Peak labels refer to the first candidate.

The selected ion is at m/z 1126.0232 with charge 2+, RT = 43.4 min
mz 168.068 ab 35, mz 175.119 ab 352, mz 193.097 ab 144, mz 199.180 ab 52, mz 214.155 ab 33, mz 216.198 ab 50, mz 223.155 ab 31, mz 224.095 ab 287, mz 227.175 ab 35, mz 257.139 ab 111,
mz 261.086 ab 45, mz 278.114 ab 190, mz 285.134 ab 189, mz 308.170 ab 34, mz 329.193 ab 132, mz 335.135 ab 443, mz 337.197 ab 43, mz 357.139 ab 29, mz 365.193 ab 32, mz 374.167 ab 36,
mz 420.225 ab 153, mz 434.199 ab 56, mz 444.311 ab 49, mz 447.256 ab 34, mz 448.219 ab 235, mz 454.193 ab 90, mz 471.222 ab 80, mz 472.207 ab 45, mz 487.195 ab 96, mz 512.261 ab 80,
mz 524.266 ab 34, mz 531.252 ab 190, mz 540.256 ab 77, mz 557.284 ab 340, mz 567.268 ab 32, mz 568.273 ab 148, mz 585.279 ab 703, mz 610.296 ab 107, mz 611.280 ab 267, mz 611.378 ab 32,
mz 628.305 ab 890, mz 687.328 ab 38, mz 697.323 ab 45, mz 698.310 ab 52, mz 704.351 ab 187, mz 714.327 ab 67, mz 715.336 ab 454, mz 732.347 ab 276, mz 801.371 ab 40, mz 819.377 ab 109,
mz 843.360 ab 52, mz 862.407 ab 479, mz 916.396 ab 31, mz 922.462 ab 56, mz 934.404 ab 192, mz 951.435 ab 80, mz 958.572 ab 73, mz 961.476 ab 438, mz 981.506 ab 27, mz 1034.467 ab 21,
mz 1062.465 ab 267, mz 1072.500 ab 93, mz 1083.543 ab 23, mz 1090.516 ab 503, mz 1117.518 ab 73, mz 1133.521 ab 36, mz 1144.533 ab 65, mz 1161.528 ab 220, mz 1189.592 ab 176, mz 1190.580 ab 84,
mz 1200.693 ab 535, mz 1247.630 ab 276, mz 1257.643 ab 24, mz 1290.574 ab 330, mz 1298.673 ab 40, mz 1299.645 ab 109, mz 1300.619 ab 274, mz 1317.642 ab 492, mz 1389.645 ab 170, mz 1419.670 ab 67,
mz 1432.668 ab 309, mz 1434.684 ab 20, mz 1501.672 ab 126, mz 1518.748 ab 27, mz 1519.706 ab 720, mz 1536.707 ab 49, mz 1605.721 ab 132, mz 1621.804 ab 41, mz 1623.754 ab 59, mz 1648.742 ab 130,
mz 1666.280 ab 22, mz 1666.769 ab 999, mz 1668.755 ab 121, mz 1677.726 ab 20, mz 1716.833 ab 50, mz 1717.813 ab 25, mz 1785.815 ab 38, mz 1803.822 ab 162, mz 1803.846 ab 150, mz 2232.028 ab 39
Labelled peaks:
- y1, 175.119
- a1, 193.097
- internal-HF-CO, 257.139
- b2, 278.114
- internal-HF, 285.134
- internal-GLH, 308.170
- b3, 335.135
- internal-PGSD, 357.139
- internal-GGLH, 365.193
- a4, 420.225
- y4, 434.199
- b4, 448.219
- internal-PPGSD, 454.193
- internal-DQVE, 472.207
- internal-HFSD, 487.195
- y5, 531.252
- a5, 557.284
- b5-H2O, 567.268
- b5, 585.279
- y6-H2O, 610.296
- y6-NH3, 611.280
- y6, 628.305
- y7-H2O, 697.323
- y7-NH3, 698.310
- a6, 704.351
- y7, 715.336
- b6, 732.347
- b7-H2O, 801.371
- b7, 819.377
- y8, 862.407
- b8-H2O, 916.396
- b8, 934.404
- y9, 961.476
- a9, 1034.467
- b9, 1062.465
- y10-H2O, 1072.500
- y10, 1090.516
- precursor-NH3^2, 1117.518
- b10, 1161.528
- y11, 1189.592
- b11, 1290.574
- y12-NH3, 1300.619
- y12, 1317.642
- b12, 1389.645
- y13, 1432.668
- y14, 1519.706
- b13, 1536.707
- b14-H2O, 1605.721
- b14, 1623.754
- y15, 1666.769
- y16-H2O, 1785.815
- y16, 1803.822
Top hit: [+57.0215]-YGGLHFSDQVEVFSPPGSDR - 75%

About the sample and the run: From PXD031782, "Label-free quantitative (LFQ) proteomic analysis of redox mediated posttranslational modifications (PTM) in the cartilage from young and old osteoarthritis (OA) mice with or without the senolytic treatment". Sample: Mus musculus. The proteins had been digested by trypsin. Instrument = Q Exactive HF.